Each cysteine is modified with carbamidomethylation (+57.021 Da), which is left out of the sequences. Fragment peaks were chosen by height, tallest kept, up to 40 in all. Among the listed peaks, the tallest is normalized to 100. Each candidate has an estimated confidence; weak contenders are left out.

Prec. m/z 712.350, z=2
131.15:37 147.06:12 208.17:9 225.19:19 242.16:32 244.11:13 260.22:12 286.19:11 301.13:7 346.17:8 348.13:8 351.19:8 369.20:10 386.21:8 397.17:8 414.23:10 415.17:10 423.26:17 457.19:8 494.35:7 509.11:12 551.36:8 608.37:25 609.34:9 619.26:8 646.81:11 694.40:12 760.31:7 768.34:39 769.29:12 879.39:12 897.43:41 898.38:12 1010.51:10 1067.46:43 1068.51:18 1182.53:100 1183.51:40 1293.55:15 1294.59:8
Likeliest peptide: LQDGLECGGAYIK
Confidence: confident
Next best: none in contention
Modified residues: only the fixed ones
Formula: C61H98N16O21S
Observed mass: 1422.685 Da
Assignments:
147.06 → y1
225.19 → b2-NH3
242.16 → b2
260.22 → y2
386.21 → a4
397.17 → b4-NH3
414.23 → b4
423.26 → y3
494.35 → y4
551.36 → y5
608.37 → y6
609.34 → y6 13C
646.81 → y12-H2O++
768.34 → y7
769.29 → y7 13C
879.39 → y8-H2O
897.43 → y8
898.38 → y8 13C
1010.51 → y9
1067.46 → y10
1068.51 → y10 13C
1182.53 → y11
1183.51 → y11 13C
1293.55 → y12-NH3
1294.59 → y12-NH3 13C

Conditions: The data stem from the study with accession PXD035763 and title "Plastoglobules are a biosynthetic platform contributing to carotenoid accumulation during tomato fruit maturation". Derived from Solanum lycopersicum. Recorded for this sample: strain: Micro-Tom; material: fruit plastoglobules. The peptides come from proteins digested with trypsin. Instrument of acquisition: Orbitrap Exploris 480. Fragment tolerance: 0.5 m/z.